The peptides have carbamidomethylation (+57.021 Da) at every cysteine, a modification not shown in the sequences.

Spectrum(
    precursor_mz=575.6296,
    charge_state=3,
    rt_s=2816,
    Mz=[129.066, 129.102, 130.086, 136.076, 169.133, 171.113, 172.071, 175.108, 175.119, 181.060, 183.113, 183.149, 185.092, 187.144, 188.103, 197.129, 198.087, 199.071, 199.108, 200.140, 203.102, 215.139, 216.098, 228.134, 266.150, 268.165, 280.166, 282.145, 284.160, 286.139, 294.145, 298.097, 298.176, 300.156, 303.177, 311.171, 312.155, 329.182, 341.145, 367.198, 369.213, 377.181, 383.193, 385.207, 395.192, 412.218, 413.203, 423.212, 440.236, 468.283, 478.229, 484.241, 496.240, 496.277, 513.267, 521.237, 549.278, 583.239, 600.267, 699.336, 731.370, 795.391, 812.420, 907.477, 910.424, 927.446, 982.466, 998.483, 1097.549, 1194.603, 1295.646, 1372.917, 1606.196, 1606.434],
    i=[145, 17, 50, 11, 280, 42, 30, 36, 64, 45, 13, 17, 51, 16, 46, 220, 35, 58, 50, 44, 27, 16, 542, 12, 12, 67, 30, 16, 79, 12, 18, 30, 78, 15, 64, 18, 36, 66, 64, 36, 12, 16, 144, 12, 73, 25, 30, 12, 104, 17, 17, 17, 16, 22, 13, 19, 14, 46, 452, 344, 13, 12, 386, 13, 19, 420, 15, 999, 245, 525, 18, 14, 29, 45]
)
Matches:
* TNLTTPVADLVCHQR (high, 99%)
Mods: only the fixed ones | Mass error: -0.3 ppm | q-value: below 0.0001 | Taxon: Schistosoma mansoni | Observed mass: 1723.867 Da | Order not fixed by the main ion series: T1-N2
Annotated peaks: 998.483 y8, 216.098 b2, 1194.603 y10, 600.267 y4, 927.446 y7, 812.420 y6, 699.336 y5, 169.133 internal PV-CO, 1097.549 y9, 197.129 internal PV, 383.193 internal PVAD, 440.236 y3, 298.176 internal TPV, 268.165 internal PVA, 329.182 b3, 303.177 y2, 175.119 y1, 199.071 b2-NH3, 185.092 internal TT-H2O, 199.108 internal TP, 583.239 y4-NH3, 188.103 a2, 200.140 internal NL-CO, 171.113 internal VA, 312.155 b3-NH3, 175.108 internal TT-CO, 198.087 b2-H2O, 298.097 internal CH, 280.166 internal TPV-H2O, 413.203 b4-NH3, 203.102 internal TT, 412.218 b4-H2O, 496.277 internal PVADL, 910.424 y7-NH3, 1295.646 y11, 311.171 b3-H2O, 187.144 internal LT-CO, 282.145 internal TTP-H2O, 215.139 internal LT, 300.156 internal TTP, 549.278 y9^2, 513.267 b5-H2O, 795.391 y6-NH3, 423.212 y3-NH3, 228.134 internal NL, 286.139 internal VAD, 369.213 internal TPVA

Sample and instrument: Organism: Schistosoma mansoni. Recorded for this sample: material: esophageal fragment; time: adult, 45 days after mouse infection. The proteins had been digested by trypsin.